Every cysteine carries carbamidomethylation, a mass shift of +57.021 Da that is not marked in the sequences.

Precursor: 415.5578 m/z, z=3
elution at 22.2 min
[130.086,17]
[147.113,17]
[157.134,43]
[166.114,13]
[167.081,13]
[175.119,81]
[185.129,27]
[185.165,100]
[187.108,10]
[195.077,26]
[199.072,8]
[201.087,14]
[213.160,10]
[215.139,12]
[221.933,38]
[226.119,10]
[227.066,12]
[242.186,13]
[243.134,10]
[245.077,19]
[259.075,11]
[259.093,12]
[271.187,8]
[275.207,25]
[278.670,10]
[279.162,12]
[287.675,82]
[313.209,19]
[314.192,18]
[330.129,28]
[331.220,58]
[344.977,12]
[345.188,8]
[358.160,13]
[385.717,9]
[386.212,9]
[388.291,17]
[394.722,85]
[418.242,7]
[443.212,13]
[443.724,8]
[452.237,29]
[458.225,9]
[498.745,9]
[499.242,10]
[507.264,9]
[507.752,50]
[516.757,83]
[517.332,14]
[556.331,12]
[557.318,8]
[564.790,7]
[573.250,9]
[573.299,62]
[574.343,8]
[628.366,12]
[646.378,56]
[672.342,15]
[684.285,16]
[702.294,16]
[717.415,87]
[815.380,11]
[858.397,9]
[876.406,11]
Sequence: VIEDVDKDRR (prob. 0.99)
Mods: none
Molecular formula: C51H89N17O19
Monoisotopic mass: 1243.6521 Da
Bond coverage: 8 of 9
Annotation: 185.165 a2 | 394.722 y6(2+) | 516.757 y8(2+) | 287.675 y4(2+) | 175.119 y1 | 573.299 y9(2+) | 331.220 y2 | 507.752 y8-H2O(2+) | 452.237 y7(2+) | 330.129 internal DVD | 313.209 y2-H2O | 245.077 internal ED | 314.192 y2-NH3 | 672.342 y5-NH3 | 166.114 y2(2+) | 358.160 internal IED | 227.066 internal ED-H2O | 279.162 y4-NH3(2+) | 215.139 internal IE-CO | 556.331 y4-H2O | 278.670 y4-H2O(2+) | 213.160 b2 | 243.134 internal IE | 458.225 internal DVDK | 385.717 y6-H2O(2+) | 386.212 y6-NH3(2+) | 345.188 y5(2+) | 557.318 y4-NH3 | 443.724 y7-NH3(2+) | 574.343 y4 | 564.790 y9-NH3(2+)

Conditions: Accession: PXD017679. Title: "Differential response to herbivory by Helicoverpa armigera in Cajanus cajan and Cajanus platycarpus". Sampled organism(s): Cajanus cajan. Conditions of this sample: material: leaf. Protein digestion was performed with trypsin. The instrument in this experiment was Q Exactive HF.